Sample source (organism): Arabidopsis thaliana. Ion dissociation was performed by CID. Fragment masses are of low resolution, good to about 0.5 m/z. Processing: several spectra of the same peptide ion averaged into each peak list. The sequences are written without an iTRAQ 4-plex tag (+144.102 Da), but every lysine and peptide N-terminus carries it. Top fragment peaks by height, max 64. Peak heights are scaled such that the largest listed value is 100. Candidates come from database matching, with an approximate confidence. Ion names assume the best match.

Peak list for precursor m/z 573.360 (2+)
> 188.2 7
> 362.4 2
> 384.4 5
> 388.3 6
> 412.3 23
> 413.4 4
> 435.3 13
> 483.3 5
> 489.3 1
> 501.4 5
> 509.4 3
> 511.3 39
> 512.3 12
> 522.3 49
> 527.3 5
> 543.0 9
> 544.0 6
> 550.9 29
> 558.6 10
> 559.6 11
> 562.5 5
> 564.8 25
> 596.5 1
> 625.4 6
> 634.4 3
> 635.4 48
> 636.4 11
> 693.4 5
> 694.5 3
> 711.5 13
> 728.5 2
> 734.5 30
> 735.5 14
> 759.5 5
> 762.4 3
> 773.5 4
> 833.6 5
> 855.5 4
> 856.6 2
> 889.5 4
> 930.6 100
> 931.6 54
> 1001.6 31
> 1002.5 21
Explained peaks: 188.2: a1 | 384.4: a3 | 412.3: b3 | 413.4: b3 13C | 435.3: y3 | 483.3: a4 | 511.3: b4 | 512.3: b4 13C | 522.3: y4 | 635.4: y5 | 636.4: y5 13C | 693.4: b6-H2O | 711.5: b6 | 734.5: y6 | 735.5: y6 13C | 833.6: y7 | 855.5: b8 | 856.6: b8 13C | 930.6: y8 | 931.6: y8 13C
Best hit: APVVLSSGK [99%]
Formula: C46[13C]6H92N12[15N]2O14; Explained intensity: 69%; Bonds covered: 7 of 8; Species: Arabidopsis thaliana; Order taken from the database: S7-G8